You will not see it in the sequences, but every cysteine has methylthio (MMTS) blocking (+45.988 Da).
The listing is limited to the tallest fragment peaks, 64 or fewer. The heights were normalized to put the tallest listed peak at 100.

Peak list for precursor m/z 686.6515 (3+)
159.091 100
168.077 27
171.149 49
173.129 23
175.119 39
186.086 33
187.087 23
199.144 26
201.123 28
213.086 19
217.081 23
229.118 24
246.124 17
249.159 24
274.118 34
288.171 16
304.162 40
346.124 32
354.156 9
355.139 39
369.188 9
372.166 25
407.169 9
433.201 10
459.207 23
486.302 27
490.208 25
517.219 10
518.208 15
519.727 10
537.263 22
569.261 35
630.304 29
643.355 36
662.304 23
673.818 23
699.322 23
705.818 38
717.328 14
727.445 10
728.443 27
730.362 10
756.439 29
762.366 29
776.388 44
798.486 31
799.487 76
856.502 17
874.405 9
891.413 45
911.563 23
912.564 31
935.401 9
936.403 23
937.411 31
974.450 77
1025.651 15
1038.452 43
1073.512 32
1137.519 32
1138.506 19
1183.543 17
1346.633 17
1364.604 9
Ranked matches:
#1 QGWYLSWVM(ox)DTNKEER (99%)
PTMs: oxidation on M9
Monoisotopic mass: 2056.9313 Da
Intensity explained: 58%
Protein: Eukaryotic peptide chain release factor GTP-binding subunit (SUP35, P05453)
Residues: 305-320
Peaks accounted for:
ion	m/z
y1	175.12
y2	304.16
y3	433.20
y6	776.39
y7	891.41
y8	1038.45
y8 2+	519.73
y9	1137.52
y9 2+	569.26
y10 2+	662.30
y11 2+	705.82
y12 2+	762.37
b2	186.09
b3	372.17
y8-CH4SO	974.45
y9-CH4SO	1073.51
y9-CH4SO 2+	537.26
y11-CH4SO	1346.63
y11-CH4SO 2+	673.82
y12-CH4SO 2+	730.36
b2-H2O	168.08
b3-H2O	354.16
b3-NH3	355.14
b4-H2O	517.22
b4-NH3	518.21
b5-H2O	630.30
b6-H2O	717.33
int LS-CO	173.13
int LS	201.12
int DT	217.08
int SW-CO	246.12
int SW	274.12
int GWY	407.17
immonium W	159.09

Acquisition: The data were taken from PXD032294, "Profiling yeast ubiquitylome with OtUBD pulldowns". Taxonomy: Saccharomyces cerevisiae. Experimental condition: material: whole cell lysate, affinity pulldown eluate; medium: YPD; time: mid-exponential phase. Digest: trypsin. Measured on Q Exactive.